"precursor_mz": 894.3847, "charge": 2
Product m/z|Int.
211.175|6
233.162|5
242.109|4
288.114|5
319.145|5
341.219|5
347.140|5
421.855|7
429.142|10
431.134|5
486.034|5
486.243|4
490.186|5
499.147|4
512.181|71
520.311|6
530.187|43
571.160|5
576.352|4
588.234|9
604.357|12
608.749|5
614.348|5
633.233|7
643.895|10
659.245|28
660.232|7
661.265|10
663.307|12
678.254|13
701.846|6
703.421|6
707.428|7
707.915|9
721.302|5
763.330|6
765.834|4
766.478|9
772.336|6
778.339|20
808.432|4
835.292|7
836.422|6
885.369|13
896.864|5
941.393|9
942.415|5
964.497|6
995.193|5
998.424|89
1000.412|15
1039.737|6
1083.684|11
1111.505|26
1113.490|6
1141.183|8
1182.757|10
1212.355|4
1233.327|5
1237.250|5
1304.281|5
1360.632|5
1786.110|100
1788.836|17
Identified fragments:
- y5, 663.307
- y6 +D, 778.339
- y7 +Y, 941.393
- y8 +G, 998.424
- y9 +L, 1111.505
- b4, 429.142
- b5 +T, 530.187
- b5-18, 512.181
- b6-18, 659.245
- b7-18, 772.336
- parent-18^2, 885.369
Leading candidate: C[Pyro-carbamidomethyl]VADTFLGYDC[Carbamidomethyl]NLEK
ID confidence: leaning
Measured neutral mass: 1786.755 Da

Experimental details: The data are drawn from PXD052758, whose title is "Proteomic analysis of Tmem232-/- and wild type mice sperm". The sample analysed here came from Mus musculus. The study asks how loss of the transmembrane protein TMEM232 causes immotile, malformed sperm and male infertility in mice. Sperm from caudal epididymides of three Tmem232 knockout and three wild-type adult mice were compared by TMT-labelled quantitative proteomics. Sample details: material: sperm from caudal epididymis; time: 8 weeks old; multiplexed genotypes: Tmem232 knockout and wild type. Protein cleavage by trypsin. Mass spectrometer: timsTOF Pro. Charge deconvolution was applied to those fragments whose charge was readable.